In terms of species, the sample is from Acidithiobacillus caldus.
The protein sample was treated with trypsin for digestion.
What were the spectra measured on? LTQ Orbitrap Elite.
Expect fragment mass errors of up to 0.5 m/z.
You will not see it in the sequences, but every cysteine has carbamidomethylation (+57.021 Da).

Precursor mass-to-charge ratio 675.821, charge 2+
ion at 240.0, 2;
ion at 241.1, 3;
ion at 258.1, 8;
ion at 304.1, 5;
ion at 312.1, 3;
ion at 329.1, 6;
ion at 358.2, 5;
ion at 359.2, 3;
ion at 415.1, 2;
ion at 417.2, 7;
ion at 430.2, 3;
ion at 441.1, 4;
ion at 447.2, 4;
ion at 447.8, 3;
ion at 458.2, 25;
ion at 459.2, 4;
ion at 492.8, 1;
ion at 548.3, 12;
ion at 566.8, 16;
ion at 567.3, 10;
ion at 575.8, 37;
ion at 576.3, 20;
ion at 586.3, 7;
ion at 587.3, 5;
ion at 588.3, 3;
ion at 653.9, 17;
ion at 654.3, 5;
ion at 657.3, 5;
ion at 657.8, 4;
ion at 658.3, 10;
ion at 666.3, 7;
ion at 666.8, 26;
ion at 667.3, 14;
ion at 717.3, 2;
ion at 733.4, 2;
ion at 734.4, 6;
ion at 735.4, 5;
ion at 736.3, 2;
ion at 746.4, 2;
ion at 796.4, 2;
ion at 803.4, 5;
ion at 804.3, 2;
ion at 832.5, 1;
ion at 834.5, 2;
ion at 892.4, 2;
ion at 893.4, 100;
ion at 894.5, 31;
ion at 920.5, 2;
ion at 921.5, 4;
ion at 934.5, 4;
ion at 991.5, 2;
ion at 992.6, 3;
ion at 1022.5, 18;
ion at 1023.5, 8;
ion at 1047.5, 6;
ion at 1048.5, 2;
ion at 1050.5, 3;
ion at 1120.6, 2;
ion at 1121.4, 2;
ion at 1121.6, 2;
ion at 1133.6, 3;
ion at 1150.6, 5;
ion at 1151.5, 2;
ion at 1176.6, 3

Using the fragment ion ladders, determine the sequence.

Precursor m/z 675.821, charge 2+, neutral mass 1349.627 Da.

The y ladder begins at 19.018 (water plus a proton) and is read from the C-terminus:
y2 304.1: +285.1 = a gap, perhaps E + R, or V + W
y3 417.2: +113.1 = L/I
y4 548.3: +131.1 = M
y6 796.4: +248.1 = a gap, perhaps F + T, or M(+15.99) + T
y7 893.4: +97.0 = P
y8 1022.5: +129.1 = E
y9 1150.6: +128.1 = K/Q
Whole peptide (MH+) minus the last y ion: 200.0 = a gap, perhaps A + E, or L/I + S, or T + V

b series | from N-terminus | start H+ (1.007):
b(n) 329.1: +328.1 = residues left unassigned
b(n) 458.2: +129.1 = E
b(n) 803.4: +345.2 = residues left unassigned
b(n) 934.5: +131.1 = M
b(n) 1047.5: +113.0 = L/I
b(n) 1176.6: +129.1 = E
From the final b ion to the whole peptide (MH+ minus water): 156.0 = R

Reading, N- to C-terminus: [gap 200.0](K/Q)EP[gap 248.1]MLER (unresolved stretches are given as masses). Each L may be isoleucine.

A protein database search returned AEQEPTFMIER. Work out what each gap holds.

AE weighs 200.080, for the gap of 200.0.
TF weighs 248.116, for the gap of 248.1.
Calculated mass 1349.629 Da; observed 1349.627 Da.

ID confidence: secure
Annotated peaks: y2 = 304.1, b3-NH3 = 312.1, b3 = 329.1, y3 = 417.2, a4 = 430.2, b4-NH3 = 441.1, y7(2+) = 447.2, b4 = 458.2, b4 13C = 459.2, y4 = 548.3, y9-H2O(2+) = 566.8, y9(2+) = 575.8, precursor-H2O(2+) = 666.8, y6 = 796.4, b7 = 803.4, b7 13C = 804.3, y7 = 893.4, y7 13C = 894.5, b8 = 934.5, y8 = 1022.5, y8 13C = 1023.5, b9 = 1047.5, b9 13C = 1048.5, y9-NH3 = 1133.6, y9 = 1150.6, y9 13C = 1151.5, b10 = 1176.6